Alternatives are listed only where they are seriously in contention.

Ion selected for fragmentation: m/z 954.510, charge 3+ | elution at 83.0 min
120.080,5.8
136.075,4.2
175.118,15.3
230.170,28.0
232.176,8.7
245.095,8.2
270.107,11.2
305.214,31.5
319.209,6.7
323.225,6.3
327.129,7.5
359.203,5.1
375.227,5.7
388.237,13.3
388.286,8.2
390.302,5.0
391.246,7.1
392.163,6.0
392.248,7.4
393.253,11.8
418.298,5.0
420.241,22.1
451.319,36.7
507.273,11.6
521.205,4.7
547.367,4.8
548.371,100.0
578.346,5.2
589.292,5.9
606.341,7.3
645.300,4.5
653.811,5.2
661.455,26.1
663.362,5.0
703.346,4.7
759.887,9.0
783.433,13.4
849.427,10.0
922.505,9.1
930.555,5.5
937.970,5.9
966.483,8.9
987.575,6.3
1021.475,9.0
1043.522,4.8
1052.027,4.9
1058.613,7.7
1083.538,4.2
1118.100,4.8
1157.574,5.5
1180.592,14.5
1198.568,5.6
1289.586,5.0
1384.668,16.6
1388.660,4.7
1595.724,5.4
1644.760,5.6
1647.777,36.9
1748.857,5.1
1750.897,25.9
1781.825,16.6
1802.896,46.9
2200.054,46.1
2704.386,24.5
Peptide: (+304.21)-DSVGGEGDREVLLGDAGPGDLPK(+304.21)
Chance of being right: 99%
Calculated mass: 2860.5064 Da; Backbone bonds with an ion: 17 of 22; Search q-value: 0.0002; Species: Mus musculus; Residues whose order the peaks leave open: G5-E6, G7-D8, L13-D15, P18-G19
Peak identities: 451.319 = y1, 548.371 = y2, 661.455 = y3, 930.555 = y6, 987.575 = y7, 1058.613 = y8, 420.241 = b1, 507.273 = b2, 606.341 = b3, 663.362 = b4, 849.427 = b6, 1021.475 = b8, 589.292 = b9++, 653.811 = b10++, 703.346 = b11++, 759.887 = b12++, 937.970 = b16++, 966.483 = b17++, 1043.522 = b19++, 1157.574 = b21++, 1289.586 = b10-NH3, 645.300 = b10-NH3++, 1388.660 = b11-NH3, 392.248 = a1, 578.346 = a3, 270.107 = int PGD, 327.129 = int GPGD, 305.214 = cleaved tag

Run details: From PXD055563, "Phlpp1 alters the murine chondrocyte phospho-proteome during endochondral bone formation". The sample material stems from Mus musculus. Digestion protease: trypsin. The measurements were made on Orbitrap Fusion Lumos.